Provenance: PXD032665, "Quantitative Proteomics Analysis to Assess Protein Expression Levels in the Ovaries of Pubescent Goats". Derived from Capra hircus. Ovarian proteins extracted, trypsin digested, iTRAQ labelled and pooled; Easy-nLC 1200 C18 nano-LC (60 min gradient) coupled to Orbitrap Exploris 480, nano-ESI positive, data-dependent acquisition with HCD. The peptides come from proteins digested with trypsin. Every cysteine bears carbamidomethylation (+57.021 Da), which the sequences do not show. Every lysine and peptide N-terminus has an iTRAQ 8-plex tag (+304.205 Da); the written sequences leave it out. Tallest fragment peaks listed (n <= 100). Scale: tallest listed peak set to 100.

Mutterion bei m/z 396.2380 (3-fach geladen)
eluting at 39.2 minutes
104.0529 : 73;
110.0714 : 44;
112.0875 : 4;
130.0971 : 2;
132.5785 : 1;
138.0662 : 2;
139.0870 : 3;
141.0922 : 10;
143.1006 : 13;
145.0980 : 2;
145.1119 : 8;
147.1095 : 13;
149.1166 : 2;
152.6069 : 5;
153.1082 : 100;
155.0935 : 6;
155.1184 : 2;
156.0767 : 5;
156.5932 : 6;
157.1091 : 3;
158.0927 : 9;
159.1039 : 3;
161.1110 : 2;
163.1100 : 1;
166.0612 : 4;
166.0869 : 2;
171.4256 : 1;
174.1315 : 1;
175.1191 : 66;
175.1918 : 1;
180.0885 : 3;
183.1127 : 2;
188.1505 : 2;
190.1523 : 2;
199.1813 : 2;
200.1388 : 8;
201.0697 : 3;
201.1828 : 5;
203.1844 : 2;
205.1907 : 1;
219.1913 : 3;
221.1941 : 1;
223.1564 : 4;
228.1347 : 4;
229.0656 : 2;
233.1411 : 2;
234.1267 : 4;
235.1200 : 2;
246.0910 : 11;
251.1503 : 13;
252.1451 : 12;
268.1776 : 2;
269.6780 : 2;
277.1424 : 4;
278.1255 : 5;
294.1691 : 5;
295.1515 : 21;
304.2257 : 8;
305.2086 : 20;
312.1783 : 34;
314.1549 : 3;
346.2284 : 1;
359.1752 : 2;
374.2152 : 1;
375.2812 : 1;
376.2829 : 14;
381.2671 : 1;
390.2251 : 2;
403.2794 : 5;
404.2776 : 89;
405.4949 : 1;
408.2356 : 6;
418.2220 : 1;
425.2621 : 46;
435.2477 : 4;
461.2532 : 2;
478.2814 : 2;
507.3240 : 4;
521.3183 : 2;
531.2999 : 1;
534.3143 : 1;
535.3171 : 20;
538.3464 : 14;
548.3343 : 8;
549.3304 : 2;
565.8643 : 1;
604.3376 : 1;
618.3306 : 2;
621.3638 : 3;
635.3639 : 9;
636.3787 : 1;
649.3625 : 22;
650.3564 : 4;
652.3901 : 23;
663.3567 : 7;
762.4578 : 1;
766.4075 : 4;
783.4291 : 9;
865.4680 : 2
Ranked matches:
  VMNILHR (confidence 99%)
Modifications: only the fixed ones | Mass error: -3.1 ppm | Explained intensity: 64% | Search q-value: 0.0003 | Order taken from the database: none
What each peak is: b1 at 404.2776, Imm-M at 104.0529, y1 at 175.1191, y3 at 425.2621, Imm-H at 110.0714, y2 at 312.1783, y5 at 652.3901, b3 at 649.3625, y2-17 at 295.1515, b2 at 535.3171, a1 at 376.2829, y4 at 538.3464, int(LH) at 251.1503, int(MN) at 246.0910, y6 at 783.4291, y1-17 at 158.0927, y5-17 at 635.3639, int(NI-28) at 200.1388, y3-17 at 408.2356, y2^2+ at 156.5932, y2-18 at 294.1691, Imm-R-17 at 112.0875, a2 at 507.3240, int(LH-28) at 223.1564, y6-17 at 766.4075, int(NI) at 228.1347, a3 at 621.3638, y1-18 at 157.1091, int(MNI) at 359.1752, y4^2+ at 269.6780, int(NILH) at 478.2814, y4-17 at 521.3183, b4 at 762.4578